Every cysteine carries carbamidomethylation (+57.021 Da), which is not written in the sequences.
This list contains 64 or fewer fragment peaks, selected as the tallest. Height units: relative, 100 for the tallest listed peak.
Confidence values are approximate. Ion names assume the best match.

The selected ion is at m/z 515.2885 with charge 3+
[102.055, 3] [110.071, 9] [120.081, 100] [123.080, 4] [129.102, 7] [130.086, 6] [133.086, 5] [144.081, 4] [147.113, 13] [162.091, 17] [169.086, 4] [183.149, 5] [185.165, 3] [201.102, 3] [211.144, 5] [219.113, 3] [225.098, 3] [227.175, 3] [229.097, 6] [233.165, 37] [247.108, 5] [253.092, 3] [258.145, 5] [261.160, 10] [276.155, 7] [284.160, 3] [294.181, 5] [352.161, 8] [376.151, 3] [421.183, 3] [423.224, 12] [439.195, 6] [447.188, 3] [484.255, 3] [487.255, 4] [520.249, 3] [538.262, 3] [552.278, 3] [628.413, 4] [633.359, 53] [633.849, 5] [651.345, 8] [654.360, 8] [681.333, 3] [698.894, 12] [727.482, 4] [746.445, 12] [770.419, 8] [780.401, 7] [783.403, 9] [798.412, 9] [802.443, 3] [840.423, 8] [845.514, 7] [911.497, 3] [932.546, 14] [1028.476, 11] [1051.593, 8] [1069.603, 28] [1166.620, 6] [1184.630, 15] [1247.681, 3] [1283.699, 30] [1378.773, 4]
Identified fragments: 147.113: y1 +K | 276.155: y2 +E | 423.224: y3 +F | 633.359: y5 +PL | 746.445: y6 +L | 845.514: y7 +V | 932.546: y8 +S | 1069.603: y9 +H | 1184.630: y10 +D | 1283.699: y11 +V | 698.894: y12++ +L | 261.160: b2 +FL | 798.412: b7 | 911.497: b8 +L | 129.102: y1-H2O | 130.086: y1-NH3 | 258.145: y2-H2O | 1051.593: y9-H2O | 1166.620: y10-H2O | 1378.773: y12-H2O | 681.333: b6-H2O | 780.401: b7-H2O | 233.165: a2 | 770.419: a7 | 183.149: int LP-CO | 211.144: int LP | 225.098: int HS | 253.092: int DH | 352.161: int VDH | 439.195: int VDHS | 487.255: int PLFE | 102.055: Imm-E | 110.071: Imm-H | 120.081: Imm-F
Proposed sequence: FLVDHSVLPLFEK
Match confidence: 0.60
Alternatives: FLVDHSVIPIFEK - 0.35
Mass alone cannot separate the I and L versions.
Neutral mass: 1542.844 Da

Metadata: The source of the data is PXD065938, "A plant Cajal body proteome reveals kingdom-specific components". Sampled organism(s): Nicotiana benthamiana. Digest: trypsin. Fragment peaks have been charge-reduced to 1+ wherever their charge could be determined.